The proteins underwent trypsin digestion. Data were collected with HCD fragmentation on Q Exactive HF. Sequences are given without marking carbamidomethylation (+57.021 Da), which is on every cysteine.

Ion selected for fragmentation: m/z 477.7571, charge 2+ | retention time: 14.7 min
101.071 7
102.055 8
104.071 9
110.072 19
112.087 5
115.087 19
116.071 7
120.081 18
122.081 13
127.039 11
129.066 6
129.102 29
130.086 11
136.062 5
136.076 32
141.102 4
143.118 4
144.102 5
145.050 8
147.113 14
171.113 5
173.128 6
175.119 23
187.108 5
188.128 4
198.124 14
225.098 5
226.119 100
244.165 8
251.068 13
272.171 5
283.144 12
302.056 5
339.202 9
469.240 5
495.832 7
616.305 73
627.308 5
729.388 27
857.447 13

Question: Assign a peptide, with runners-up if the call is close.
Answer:
  PQIPEQSR - 95%

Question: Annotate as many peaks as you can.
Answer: immonium Q = 101.071; immonium E = 102.055; immonium R-NH3 = 112.087; y1 = 175.119; a2 = 198.124; b2 = 226.119; b3 = 339.202; parent-NH3++ = 469.240; y5 = 616.305; y6 = 729.388; y7 = 857.447

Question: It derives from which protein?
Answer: Glutenin, low molecular weight subunit PTDUCD1 (P16315, Triticum aestivum), residues 167 to 174; number of other genes with the same peptide: 64.